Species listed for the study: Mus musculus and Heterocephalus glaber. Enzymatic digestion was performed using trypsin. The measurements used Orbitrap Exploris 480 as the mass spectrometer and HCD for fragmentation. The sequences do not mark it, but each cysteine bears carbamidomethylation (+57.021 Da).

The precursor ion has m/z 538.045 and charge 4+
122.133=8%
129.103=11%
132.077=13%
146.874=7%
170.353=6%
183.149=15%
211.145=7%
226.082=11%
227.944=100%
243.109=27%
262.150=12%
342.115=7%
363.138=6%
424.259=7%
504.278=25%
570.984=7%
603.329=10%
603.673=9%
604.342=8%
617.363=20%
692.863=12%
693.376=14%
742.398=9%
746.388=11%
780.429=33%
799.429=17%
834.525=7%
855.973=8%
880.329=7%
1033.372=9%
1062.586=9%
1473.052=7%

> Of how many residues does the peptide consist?
Residue count: 19.

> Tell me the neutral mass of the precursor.
(m/z − 1.00728) × 4 = 2148.151 Da.

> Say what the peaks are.
PI-CO internal (183.15), PI internal (211.15), b(2)-NH3 (226.08), b(2) (243.11), y(2) (262.15), VPIN internal (424.26), y(4) (504.28), y(15)^3+ (570.98), y(16)^3+ (603.33), y(5) (617.36), y(12)^2+ (692.86), y(13)^2+ (742.40), y(6) (780.43), y(14)^2+ (799.43), y(15)^2+ (855.97), y(9) (1062.59)

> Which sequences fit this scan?
NQVPINVHANPGKYIIESR (near certain, 99%)

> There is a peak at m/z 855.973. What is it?
Assignment for m/z 855.973: y(15)^2+, i.e. the last 15 residues (INVHANPGKYIIESR), charge 2+.

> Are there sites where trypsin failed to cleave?
Cleavage was missed after K13, for a total of 1.